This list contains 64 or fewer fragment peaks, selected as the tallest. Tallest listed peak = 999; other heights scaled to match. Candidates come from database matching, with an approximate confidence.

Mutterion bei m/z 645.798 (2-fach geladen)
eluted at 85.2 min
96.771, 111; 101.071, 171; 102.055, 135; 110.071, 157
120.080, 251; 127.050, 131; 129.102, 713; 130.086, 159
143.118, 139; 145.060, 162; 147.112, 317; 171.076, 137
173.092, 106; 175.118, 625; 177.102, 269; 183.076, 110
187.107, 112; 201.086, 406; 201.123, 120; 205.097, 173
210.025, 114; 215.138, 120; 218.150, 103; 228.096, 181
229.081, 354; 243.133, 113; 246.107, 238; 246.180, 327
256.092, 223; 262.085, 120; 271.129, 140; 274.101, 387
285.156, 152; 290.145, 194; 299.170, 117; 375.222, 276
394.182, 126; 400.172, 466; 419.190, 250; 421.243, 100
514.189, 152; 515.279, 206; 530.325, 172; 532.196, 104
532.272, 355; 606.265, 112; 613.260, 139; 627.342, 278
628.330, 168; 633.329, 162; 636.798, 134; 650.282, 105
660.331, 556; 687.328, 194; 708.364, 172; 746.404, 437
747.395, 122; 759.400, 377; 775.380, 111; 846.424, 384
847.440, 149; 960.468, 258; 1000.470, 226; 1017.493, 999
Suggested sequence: (cam)-DTGNSVQLEDR (possible, 60%); D(cam)TGNSVQLEDR (unlikely, 15%)
The doubt is over which residue is modified.
Annotation for the leading candidate:
101.071  imm. Q
102.055  imm. E
145.060  a1
175.118  y1
246.107  a2
256.092  b2-H2O
274.101  b2
290.145  y2
419.190  y3
514.189  b5-H2O
532.196  b5
532.272  y4
613.260  b6-H2O
636.798  precursor-H2O 2+
660.331  y5
759.400  y6
846.424  y7
960.468  y8
1000.470  y9-NH3
1017.493  y9

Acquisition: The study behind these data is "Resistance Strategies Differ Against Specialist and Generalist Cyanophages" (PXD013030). Experimental condition: organism: Synechococcus; treatment: cyanophage infection. Protein digestion was performed with trypsin. The instrument in this experiment was Q Exactive; ions were fragmented by HCD.